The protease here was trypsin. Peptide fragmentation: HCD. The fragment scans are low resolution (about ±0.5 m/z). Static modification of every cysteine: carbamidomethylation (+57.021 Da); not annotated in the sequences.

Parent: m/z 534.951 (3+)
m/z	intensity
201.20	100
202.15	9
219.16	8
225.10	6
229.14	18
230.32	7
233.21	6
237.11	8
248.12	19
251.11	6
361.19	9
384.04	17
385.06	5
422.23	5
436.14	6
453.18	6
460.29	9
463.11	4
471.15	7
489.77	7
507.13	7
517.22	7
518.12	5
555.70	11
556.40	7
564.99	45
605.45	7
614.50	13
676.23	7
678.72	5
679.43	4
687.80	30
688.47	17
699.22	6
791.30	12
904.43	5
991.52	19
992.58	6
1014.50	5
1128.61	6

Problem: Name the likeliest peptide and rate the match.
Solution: DLFVHSIDSEVITK
Probability: 0.99
Other possibilities: none found

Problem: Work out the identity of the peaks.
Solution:
201.20,a2
229.14,b2
248.12,y2
361.19,y3
460.29,y4
555.70,y10-H2O++
564.99,y10++
605.45,y11-H2O++
614.50,y11++
676.23,y6
687.80,y12++
699.22,b6
791.30,y7
904.43,y8
991.52,y9
992.58,y9 isotope
1014.50,b9
1128.61,y10

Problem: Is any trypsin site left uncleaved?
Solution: Zero.